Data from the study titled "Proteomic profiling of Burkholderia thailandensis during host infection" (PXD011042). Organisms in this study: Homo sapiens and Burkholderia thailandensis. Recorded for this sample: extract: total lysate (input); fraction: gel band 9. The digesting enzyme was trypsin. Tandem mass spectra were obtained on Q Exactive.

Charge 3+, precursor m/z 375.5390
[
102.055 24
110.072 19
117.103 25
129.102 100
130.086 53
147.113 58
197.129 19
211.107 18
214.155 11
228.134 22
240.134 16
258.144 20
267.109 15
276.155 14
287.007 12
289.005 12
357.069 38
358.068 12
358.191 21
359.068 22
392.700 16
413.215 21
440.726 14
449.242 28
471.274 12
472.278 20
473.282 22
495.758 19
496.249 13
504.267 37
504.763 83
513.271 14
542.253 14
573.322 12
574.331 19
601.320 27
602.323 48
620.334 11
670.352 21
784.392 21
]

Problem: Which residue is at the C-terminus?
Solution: K (lysine).

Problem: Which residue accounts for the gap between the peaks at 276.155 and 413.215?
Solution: A residue mass of 137.059, that of histidine (H), matches the observed gap of 137.060.

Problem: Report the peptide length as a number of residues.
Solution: The peptide has 9 residues.

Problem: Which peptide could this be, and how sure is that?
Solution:
1) VQLNKEHEK (prob. 99%)

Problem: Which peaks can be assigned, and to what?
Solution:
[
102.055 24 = immonium E
110.072 19 = immonium H
117.103 25 = unknown
129.102 100 = y1-H2O
130.086 53 = y1-NH3
147.113 58 = y1
197.129 19 = unknown
211.107 18 = b2-NH3
214.155 11 = unknown
228.134 22 = b2
240.134 16 = unknown
258.144 20 = y2-H2O
267.109 15 = internal EH
276.155 14 = y2
287.007 12 = unknown
289.005 12 = unknown
357.069 38 = unknown
358.068 12 = unknown
358.191 21 = unknown
359.068 22 = unknown
392.700 16 = y6²⁺
413.215 21 = y3
440.726 14 = y7-NH3²⁺
449.242 28 = y7²⁺
471.274 12 = unknown
472.278 20 = unknown
473.282 22 = unknown
495.758 19 = unknown
496.249 13 = unknown
504.267 37 = y8-H2O²⁺
504.763 83 = y8-NH3²⁺
513.271 14 = y8²⁺
542.253 14 = y4
573.322 12 = unknown
574.331 19 = unknown
601.320 27 = unknown
602.323 48 = unknown
620.334 11 = unknown
670.352 21 = y5
784.392 21 = y6
]

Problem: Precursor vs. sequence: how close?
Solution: The expected m/z is 375.5401, making the error -3.0 ppm.

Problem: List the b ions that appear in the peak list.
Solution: b2.

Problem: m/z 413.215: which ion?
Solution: The peak at m/z 413.215 comes from y3, that is, the last 3 residues (HEK), charge 1+.